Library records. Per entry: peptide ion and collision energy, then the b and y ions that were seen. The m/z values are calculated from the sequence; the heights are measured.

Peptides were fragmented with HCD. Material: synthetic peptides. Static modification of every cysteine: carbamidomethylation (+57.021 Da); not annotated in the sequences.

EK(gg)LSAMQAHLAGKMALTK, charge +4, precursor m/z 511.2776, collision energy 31
1. 1069.6187,0.07 (y10)
2. 932.5598,0.20 (y9)
3. 835.9576,0.10 (y16^2)
4. 819.4757,0.32 (y8)
5. 779.4156,0.74 (y15^2)
6. 774.3815,0.06 (b6)
7. 748.4386,0.19 (y7)
8. 740.3904,0.04 (b13^2)
9. 735.8996,0.59 (y14^2)
10. 700.3810,0.93 (y13^2)
11. 676.3430,0.05 (b12^2)
12. 643.3409,0.23 (b5)
13. 634.8608,1.00 (y12^2)
14. 632.6658,0.05 (b17^3)
15. 612.3137,0.08 (b10^2)
16. 570.8315,0.98 (y11^2)
17. 563.3221,0.41 (y5)
18. 561.2886,0.04 (b15^3)
19. 557.6409,0.18 (y16^3)
20. 535.3130,0.56 (y10^2)
21. 519.9462,0.20 (y15^3)
22. 490.9355,0.12 (y14^3)
23. 485.2718,0.13 (b3)
24. 467.2565,0.55 (y13^3)
25. 466.7835,0.13 (y9^2)
26. 432.2816,0.52 (y4)
27. 432.2239,0.02 (b11^3)
28. 423.5763,0.04 (y12^3)
29. 410.2415,0.17 (y8^2)
30. 380.8901,0.03 (y11^3)
31. 374.7229,0.03 (y7^2)
32. 372.1878,0.19 (b2)
33. 361.2445,0.19 (y3)
34. 357.2111,0.04 (y10^3)
35. 346.2122,0.03 (y6^2)
36. 282.1647,0.09 (y5^2)
37. 248.1605,0.38 (y2)
38. 243.1396,0.07 (b3^2)
39. 147.1128,0.33 (y1)

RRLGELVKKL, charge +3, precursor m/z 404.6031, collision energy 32
1. 952.6050,0.03 (b8)
2. 824.5101,0.06 (b7)
3. 725.4417,0.08 (b6)
4. 612.3576,0.05 (b5)
5. 540.8536,0.20 (b9^2)
6. 476.8062,1.00 (b8^2)
7. 412.7587,0.24 (b7^2)
8. 388.2918,0.02 (y3)
9. 363.2245,0.27 (b6^2)
10. 306.6824,0.35 (b5^2)
11. 260.1969,0.15 (y2)
12. 157.1084,0.03 (b2^2)
13. 132.1019,0.20 (y1)

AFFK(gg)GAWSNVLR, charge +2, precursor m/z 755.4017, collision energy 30
1. 1291.6906,0.08 (y10)
2. 1222.6003,0.01 (b10)
3. 1144.6222,0.19 (y9)
4. 922.4570,0.03 (b7)
5. 902.4843,1.00 (y8)
6. 845.4628,0.14 (y7)
7. 774.4257,0.26 (y6)
8. 736.3777,0.04 (b6)
9. 719.8831,0.05 (y11^2)
10. 665.3406,0.02 (b5)
11. 646.3489,0.34 (y10^2)
12. 608.3191,0.10 (b4)
13. 588.3464,0.20 (y5)
14. 572.8147,0.20 (y9^2)
15. 501.3144,0.06 (y4)
16. 387.2714,0.04 (y3)
17. 366.1812,0.05 (b3)
18. 288.2030,0.07 (y2)
19. 219.1128,0.14 (b2)
20. 175.1190,0.07 (y1)

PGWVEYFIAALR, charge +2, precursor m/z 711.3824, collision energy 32
1. 1324.7048,0.32 (y11)
2. 1267.6833,0.12 (y10)
3. 1081.6040,0.57 (y9)
4. 982.5356,1.00 (y8)
5. 879.4036,0.02 (b7)
6. 853.4930,0.58 (y7)
7. 732.3351,0.04 (b6)
8. 690.4297,0.37 (y6)
9. 569.2719,0.11 (b5)
10. 543.3613,0.20 (y5)
11. 440.2292,0.19 (b4)
12. 430.2773,0.17 (y4)
13. 359.2401,0.08 (y3)
14. 341.1608,0.80 (b3)
15. 288.2030,0.04 (y2)
16. 175.1190,0.17 (y1)
17. 155.0815,0.23 (b2)

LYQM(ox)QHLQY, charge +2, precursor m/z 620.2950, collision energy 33
1. 1126.4987,0.29 (y8)
2. 1058.5088,0.05 (b8)
3. 963.4353,0.53 (y7)
4. 930.4502,0.21 (b7)
5. 835.3767,0.79 (y6)
6. 817.3661,0.76 (b6)
7. 688.3413,0.24 (y5)
8. 680.3073,0.08 (b5)
9. 563.7529,0.11 (y8^2)
10. 560.2827,1.00 (y4)
11. 552.2487,0.11 (b4)
12. 529.7581,0.06 (b8^2)
13. 482.2213,0.11 (y7^2)
14. 465.7287,0.06 (b7^2)
15. 423.2238,0.13 (y3)
16. 418.1920,0.05 (y6^2)
17. 409.1867,0.27 (b6^2)
18. 405.2133,0.39 (b3)
19. 310.1397,0.48 (y2)
20. 277.1547,0.82 (b2)
21. 182.0812,0.73 (y1)

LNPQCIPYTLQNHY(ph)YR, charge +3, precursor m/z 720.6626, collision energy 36
1. 1434.6202,0.52 (y10)
2. 1337.5674,0.12 (y9)
3. 1174.5042,0.19 (y8)
4. 1073.4564,0.15 (y7)
5. 854.3711,0.04 (y12^2)
6. 832.3138,0.32 (y5)
7. 774.3558,0.05 (y11^2)
8. 717.8137,1.00 (y10^2)
9. 669.2874,0.11 (y9^2)
10. 587.7557,0.22 (y8^2)
11. 581.2119,0.13 (y3)
12. 537.2319,0.04 (y7^2)
13. 359.6391,0.03 (y4^2)
14. 338.1823,0.05 (y2)
15. 228.1343,0.17 (b2)
16. 175.1190,0.13 (y1)

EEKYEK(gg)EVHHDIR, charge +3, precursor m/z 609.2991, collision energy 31
1. 905.4588,0.04 (y7)
2. 784.4024,0.14 (y11^2)
3. 776.4162,0.03 (y6)
4. 769.8472,0.23 (b11^2)
5. 720.3549,0.41 (y10^2)
6. 712.3337,0.03 (b10^2)
7. 677.3478,0.15 (y5)
8. 638.8233,0.15 (y9^2)
9. 574.3020,0.10 (y8^2)
10. 550.2507,0.03 (b4)
11. 540.2889,0.25 (y4)
12. 453.2330,0.03 (y7^2)
13. 403.2299,0.06 (y3)
14. 388.7117,0.07 (y6^2)
15. 339.1775,0.08 (y5^2)
16. 288.2030,1.00 (y2)
17. 270.6481,0.08 (y4^2)
18. 259.0925,0.04 (b2)
19. 175.1190,0.10 (y1)

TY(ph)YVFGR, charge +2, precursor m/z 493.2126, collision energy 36
1. 884.3702,0.27 (y6)
2. 641.3406,1.00 (y5)
3. 508.1479,0.13 (b3)
4. 478.2773,0.42 (y4)
5. 379.2088,0.45 (y3)
6. 345.0846,0.64 (b2)
7. 232.1404,0.20 (y2)
8. 175.1190,0.18 (y1)

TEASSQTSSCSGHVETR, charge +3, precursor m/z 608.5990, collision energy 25
1. 1220.5325,0.01 (y11)
2. 1119.4847,0.02 (y10)
3. 1032.4528,0.02 (y9)
4. 945.4207,0.01 (y8)
5. 861.8710,0.03 (y16^2)
6. 797.3497,1.00 (y15^2)
7. 785.3900,0.02 (y7)
8. 761.8312,0.40 (y14^2)
9. 718.3151,0.24 (y13^2)
10. 698.3580,0.02 (y6)
11. 674.7991,0.10 (y12^2)
12. 641.3365,0.01 (y5)
13. 610.7698,0.19 (y11^2)
14. 604.2573,0.01 (b6)
15. 560.2460,0.08 (y10^2)
16. 516.7300,0.03 (y9^2)
17. 504.2776,0.02 (y4)
18. 473.2140,0.03 (y8^2)
19. 405.2092,0.03 (y3)
20. 389.1667,0.04 (b4)
21. 302.1347,0.11 (b3)
22. 276.1666,0.04 (y2)
23. 231.0975,0.42 (b2)